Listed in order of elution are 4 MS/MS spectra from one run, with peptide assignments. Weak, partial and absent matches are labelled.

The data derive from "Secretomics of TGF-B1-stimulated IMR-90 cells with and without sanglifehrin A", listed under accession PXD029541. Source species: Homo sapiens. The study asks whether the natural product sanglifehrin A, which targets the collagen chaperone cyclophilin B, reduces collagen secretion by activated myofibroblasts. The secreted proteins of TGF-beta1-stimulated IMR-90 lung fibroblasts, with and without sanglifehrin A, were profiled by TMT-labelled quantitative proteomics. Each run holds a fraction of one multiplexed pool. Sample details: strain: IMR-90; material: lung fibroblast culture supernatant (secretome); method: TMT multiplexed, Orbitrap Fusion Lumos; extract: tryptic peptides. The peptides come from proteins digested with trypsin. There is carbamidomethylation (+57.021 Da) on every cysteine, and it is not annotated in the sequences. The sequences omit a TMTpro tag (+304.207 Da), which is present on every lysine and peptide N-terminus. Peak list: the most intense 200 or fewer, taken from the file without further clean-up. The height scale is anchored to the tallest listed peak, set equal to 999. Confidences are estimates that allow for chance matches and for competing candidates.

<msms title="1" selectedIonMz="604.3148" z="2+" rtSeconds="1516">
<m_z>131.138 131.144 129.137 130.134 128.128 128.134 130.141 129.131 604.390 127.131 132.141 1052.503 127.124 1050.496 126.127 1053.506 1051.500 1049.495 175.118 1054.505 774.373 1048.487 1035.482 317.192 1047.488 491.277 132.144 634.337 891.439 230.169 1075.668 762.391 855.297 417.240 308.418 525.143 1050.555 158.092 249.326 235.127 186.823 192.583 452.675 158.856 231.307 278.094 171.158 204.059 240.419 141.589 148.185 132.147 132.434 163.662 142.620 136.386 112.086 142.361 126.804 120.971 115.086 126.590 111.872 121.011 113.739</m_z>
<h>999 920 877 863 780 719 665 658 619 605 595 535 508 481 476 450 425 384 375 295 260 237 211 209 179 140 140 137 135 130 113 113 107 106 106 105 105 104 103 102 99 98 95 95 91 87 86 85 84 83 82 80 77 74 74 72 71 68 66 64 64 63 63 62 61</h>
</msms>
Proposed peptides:
1) EAEQEAAR (more likely than not)
Fragment annotation: 131.138 (reporter), 131.144 (reporter), 129.137 (reporter), 130.134 (reporter), 128.128 (reporter), 128.134 (reporter), 130.141 (reporter), 129.131 (reporter), 127.131 (reporter), 132.141 (reporter), 127.124 (reporter), 126.127 (reporter), 175.118 (y1+), 774.373 (y7+), 317.192 (y3+), 132.144 (reporter), 634.337 (b3+), 891.439 (b5+), 762.391 (b4+), 158.092 (y1-NH3+), 132.147 (reporter), 112.086 (imm(R-NH3))

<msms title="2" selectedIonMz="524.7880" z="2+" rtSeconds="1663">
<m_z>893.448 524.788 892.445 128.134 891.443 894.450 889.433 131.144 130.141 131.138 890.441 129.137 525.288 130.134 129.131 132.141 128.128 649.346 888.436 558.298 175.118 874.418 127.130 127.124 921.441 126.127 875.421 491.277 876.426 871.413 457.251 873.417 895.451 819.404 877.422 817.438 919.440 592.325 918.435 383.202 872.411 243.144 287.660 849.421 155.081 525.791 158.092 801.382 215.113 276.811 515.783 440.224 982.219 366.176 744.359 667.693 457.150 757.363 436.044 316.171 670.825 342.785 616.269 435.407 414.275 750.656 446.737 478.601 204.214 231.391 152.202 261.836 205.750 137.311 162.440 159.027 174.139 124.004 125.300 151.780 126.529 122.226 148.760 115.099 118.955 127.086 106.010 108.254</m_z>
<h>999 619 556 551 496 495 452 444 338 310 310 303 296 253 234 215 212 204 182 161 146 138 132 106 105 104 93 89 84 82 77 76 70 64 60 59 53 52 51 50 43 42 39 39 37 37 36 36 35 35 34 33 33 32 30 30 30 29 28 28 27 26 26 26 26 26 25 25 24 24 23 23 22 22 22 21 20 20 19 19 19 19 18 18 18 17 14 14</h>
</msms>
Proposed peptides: none found

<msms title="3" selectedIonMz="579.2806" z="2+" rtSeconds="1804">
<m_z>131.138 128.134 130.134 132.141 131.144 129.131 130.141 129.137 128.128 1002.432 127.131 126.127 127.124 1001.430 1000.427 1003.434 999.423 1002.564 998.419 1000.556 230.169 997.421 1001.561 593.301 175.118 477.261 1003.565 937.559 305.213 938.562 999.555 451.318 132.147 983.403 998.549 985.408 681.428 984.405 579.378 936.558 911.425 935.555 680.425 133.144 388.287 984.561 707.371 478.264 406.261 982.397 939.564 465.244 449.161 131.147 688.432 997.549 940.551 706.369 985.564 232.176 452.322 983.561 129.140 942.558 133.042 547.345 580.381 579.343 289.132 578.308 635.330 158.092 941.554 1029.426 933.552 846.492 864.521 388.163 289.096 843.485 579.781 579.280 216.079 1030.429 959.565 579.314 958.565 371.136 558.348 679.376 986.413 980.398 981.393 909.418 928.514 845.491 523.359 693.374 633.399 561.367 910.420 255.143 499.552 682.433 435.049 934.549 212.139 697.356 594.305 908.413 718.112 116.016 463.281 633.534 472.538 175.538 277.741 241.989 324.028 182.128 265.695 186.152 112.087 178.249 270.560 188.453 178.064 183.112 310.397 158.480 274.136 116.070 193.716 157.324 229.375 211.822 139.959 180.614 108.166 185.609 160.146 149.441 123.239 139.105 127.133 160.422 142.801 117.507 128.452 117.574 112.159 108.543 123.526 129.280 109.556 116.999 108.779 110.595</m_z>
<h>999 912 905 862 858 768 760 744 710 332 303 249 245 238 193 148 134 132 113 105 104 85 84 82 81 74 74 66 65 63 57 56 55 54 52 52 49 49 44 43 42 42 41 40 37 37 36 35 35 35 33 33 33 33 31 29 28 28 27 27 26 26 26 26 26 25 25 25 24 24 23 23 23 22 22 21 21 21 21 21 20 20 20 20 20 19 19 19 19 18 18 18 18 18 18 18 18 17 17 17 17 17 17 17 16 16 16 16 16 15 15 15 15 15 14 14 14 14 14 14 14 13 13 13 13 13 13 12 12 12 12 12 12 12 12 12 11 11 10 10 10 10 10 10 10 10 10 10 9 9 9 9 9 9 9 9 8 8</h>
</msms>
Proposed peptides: no confident match

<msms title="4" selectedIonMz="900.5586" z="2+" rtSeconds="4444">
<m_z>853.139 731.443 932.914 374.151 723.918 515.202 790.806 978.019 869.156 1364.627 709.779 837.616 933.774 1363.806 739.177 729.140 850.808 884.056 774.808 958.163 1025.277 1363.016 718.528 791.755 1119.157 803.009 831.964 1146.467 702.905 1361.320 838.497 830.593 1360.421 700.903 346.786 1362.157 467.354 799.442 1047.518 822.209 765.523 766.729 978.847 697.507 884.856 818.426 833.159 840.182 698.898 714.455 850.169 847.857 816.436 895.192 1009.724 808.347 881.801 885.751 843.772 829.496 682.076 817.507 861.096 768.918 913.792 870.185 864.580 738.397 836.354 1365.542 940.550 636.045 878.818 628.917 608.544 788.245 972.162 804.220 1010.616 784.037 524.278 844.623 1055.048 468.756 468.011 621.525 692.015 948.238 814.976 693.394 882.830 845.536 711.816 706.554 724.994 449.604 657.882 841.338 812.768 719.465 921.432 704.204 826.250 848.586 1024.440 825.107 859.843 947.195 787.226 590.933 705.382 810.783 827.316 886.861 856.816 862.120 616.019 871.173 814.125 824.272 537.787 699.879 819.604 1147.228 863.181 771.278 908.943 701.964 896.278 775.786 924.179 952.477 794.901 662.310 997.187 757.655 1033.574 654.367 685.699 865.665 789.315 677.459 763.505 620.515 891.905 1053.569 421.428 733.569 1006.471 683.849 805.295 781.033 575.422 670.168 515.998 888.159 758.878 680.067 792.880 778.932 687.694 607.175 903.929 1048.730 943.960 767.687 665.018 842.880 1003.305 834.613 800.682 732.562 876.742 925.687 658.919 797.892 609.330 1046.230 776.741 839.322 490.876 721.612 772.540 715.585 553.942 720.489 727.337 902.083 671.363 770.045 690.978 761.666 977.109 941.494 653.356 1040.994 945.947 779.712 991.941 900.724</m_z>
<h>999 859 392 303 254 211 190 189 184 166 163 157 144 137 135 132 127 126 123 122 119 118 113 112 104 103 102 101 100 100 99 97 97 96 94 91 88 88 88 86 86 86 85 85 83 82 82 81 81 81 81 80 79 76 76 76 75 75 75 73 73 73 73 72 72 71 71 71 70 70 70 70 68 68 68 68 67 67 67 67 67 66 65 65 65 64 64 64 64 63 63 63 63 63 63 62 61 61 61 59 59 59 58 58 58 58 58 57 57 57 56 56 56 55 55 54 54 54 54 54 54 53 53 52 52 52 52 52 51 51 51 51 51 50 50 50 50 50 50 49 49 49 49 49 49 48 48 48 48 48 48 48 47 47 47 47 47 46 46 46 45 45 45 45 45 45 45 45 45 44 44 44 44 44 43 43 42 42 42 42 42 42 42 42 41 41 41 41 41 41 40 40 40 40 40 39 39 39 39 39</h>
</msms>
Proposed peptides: not identified